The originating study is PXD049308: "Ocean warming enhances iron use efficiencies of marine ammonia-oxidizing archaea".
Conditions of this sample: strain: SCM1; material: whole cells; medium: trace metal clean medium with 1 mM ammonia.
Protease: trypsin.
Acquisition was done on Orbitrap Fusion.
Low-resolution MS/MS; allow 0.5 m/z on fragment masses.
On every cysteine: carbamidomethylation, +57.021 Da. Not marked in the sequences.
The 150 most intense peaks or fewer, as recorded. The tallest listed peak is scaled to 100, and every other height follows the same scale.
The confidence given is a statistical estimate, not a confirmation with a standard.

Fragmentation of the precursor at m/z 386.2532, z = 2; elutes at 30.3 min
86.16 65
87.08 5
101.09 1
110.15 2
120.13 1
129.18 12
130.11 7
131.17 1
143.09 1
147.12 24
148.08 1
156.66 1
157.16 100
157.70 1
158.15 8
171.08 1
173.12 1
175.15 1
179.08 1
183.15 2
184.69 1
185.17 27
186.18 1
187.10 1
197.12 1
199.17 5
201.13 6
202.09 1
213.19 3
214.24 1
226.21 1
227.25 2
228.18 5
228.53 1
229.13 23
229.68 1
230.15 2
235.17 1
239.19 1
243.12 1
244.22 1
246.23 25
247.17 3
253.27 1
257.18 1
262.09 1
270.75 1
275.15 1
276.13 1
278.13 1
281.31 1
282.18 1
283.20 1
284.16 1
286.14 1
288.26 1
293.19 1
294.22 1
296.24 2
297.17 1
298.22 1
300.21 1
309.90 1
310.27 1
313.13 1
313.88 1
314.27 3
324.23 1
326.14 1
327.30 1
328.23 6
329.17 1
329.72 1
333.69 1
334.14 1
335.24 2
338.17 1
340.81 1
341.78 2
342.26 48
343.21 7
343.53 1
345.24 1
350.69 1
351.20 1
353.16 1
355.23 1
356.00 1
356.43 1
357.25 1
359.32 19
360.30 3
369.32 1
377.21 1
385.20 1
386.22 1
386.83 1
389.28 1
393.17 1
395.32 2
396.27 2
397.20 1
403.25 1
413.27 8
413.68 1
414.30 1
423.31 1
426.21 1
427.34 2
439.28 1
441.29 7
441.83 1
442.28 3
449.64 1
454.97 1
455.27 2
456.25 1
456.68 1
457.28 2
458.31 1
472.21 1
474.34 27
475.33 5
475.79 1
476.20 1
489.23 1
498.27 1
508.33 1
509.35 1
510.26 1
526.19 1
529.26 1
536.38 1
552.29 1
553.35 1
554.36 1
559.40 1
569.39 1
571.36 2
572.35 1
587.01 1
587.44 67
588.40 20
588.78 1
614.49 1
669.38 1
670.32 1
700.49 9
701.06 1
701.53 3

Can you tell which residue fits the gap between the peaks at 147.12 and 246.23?
The difference is 99.11, which corresponds to valine (V), residue mass 99.07.

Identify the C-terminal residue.
K, lysine.

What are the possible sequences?
ALLDLVK
Confidence in the match: 99%

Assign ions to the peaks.
imm(L/I): 86.16
y1-H2O: 129.18
y1: 147.12
a2: 157.16
b2: 185.17
y2-H2O: 228.18
y2: 246.23
y3: 359.32
y3 iso1: 360.30
b4-H2O: 395.32
b4: 413.27
y4: 474.34
y4 iso1: 475.33
y5: 587.44
y5 iso1: 588.40
y6: 700.49

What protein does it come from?
Citryl-CoA lyase (Nmar_1621, A9A639), residues 278 to 284.

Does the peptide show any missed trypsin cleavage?
Zero.

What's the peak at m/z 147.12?
The m/z 147.12 peak is y1, meaning the last residue (K), charge 1+.

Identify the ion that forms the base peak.
Peak m/z 157.16 -> a2: the first 2 residues (AL), charge 1+, minus CO.